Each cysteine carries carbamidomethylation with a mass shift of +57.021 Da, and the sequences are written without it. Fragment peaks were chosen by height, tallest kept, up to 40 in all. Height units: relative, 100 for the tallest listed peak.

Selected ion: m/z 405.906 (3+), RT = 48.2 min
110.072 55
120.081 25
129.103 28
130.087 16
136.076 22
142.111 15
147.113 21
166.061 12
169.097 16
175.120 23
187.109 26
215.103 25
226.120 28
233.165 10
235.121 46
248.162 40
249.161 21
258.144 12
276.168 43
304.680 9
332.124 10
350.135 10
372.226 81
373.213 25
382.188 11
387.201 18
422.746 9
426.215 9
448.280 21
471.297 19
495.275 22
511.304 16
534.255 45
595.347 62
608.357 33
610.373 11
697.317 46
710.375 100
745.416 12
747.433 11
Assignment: PHFLIHVPQK
Estimated probability: 99%
Alternative assignments: -
Formula: C59H90N16O12 | Calculated mass: 1214.6924 Da | Matched intensity: 41% | Bond coverage: 7 of 9 | Measured neutral mass: 1214.696 Da | Specificity: one end was not made by the enzyme | Order taken from the database: P1-H2, P8-Q9
Peak annotations:
147.11 → y1
372.23 → y3
471.30 → y4
235.12 → b2
382.19 → b3
495.28 → b4
608.36 → b5
304.68 → b5^2
745.42 → b6
373.21 → b6^2
422.75 → b7^2
129.10 → y1-18
130.09 → y1-17
258.14 → y2-17
511.30 → int. HFLI
110.07 → H immonium
120.08 → F immonium

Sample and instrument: The proteins had been digested by trypsin. Instrument used: Orbitrap Fusion Lumos. Fragmentation used: HCD.